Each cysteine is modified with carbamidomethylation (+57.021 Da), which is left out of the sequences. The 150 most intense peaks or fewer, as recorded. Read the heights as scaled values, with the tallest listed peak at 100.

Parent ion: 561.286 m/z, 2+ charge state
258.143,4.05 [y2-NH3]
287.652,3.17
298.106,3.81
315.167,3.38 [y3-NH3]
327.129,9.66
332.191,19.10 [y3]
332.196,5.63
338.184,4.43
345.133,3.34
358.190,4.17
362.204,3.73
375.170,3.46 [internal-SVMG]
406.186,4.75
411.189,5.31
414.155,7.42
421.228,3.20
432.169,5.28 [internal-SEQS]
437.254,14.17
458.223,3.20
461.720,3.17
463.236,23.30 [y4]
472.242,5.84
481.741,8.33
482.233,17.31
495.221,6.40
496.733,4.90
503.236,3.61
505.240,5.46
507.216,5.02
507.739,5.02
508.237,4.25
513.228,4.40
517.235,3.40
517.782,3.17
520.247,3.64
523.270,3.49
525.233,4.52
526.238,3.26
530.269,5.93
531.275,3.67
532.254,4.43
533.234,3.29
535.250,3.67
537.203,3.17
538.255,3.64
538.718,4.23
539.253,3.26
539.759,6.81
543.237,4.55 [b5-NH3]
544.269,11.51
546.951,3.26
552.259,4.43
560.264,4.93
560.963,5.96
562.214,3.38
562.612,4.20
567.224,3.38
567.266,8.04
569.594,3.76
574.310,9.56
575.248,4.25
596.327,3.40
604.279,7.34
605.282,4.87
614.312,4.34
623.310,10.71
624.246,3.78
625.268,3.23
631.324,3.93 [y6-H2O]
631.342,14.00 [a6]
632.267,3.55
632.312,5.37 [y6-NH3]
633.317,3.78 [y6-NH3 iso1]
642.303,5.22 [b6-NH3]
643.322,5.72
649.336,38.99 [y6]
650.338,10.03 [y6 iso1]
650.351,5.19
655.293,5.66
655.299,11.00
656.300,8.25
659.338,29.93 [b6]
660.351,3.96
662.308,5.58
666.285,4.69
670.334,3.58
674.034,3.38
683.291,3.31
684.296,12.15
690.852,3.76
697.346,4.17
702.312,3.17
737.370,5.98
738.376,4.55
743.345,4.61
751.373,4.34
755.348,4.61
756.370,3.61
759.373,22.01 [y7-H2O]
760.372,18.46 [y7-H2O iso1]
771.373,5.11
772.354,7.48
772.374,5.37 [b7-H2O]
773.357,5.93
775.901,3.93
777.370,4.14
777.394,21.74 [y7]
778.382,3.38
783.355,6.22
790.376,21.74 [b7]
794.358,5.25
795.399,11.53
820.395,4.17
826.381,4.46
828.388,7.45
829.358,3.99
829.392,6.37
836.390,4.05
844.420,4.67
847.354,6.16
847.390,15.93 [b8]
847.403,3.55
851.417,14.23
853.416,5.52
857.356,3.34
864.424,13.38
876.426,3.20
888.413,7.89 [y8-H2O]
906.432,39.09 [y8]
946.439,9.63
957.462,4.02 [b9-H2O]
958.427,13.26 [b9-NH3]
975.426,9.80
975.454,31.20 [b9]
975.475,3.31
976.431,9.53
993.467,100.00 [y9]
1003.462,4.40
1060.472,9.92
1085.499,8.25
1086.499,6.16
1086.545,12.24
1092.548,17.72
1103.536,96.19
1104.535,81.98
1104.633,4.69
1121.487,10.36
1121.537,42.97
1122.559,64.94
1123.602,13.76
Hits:
1. KSEQSVMGQK | very strong
Molecular formula: C45H80N14O17S
Monoisotopic mass: 1120.5547 Da
Explained intensity: 33%
Peptide ends: one end was not made by the enzyme
Order not fixed by the main ion series: S5-V6

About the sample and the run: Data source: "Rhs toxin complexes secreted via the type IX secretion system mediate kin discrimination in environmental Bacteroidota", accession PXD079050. The specimen is from Chryseobacterium nematophagum. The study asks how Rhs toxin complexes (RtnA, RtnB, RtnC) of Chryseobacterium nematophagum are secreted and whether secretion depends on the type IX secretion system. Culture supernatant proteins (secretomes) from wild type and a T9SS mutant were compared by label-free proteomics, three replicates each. Conditions of this sample: material: culture supernatant (secreted proteins); time: overnight culture; extract: TCA precipitation. The protease used was trypsin. Analysis was carried out on timsTOF HT.